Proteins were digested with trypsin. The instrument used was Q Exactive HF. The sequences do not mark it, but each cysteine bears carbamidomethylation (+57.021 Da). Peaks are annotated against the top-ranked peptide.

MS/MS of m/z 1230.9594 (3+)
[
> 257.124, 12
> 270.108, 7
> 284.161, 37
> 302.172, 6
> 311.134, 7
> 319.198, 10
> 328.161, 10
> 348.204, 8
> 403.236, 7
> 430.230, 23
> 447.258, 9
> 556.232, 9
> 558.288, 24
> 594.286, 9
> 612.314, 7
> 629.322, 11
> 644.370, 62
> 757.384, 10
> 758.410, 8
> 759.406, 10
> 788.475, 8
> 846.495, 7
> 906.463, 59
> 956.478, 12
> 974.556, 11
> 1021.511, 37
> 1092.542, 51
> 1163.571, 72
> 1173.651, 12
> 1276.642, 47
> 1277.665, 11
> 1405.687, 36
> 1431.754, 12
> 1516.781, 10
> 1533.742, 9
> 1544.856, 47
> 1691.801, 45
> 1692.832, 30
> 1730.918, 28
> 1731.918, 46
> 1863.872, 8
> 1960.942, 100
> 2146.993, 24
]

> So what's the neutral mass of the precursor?
From (m/z − 1.00728) × 3 we get 3689.856 Da.

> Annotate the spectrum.
257.12 QQ internal | 270.11 PGD internal | 284.16 b_3-H2O | 302.17 b_3 | 328.16 QQA internal | 348.20 PLH internal | 403.24 y_3 | 430.23 b_4 | 558.29 b_5 | 629.32 b_6 | 644.37 y_5 | 757.38 b_7 | 759.41 y_6 | 906.46 y_7 | 956.48 b_10 | 1021.51 y_8 | 1092.54 y_9 | 1163.57 y_10 | 1276.64 y_11 | 1277.67 b_13-NH3 | 1405.69 y_12 | 1431.75 b_14 | 1533.74 y_13 | 1544.86 b_15 | 1691.80 y_15 | 1692.83 b_32-NH3++ | 1730.92 b_16 | 1731.92 b_16 isotope | 1863.87 y_17 | 1960.94 y_18 | 2146.99 y_19

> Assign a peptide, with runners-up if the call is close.
TSLQQAQGAAKPLHIWPGDSAQELAADFDQLLDR (prob. 99%)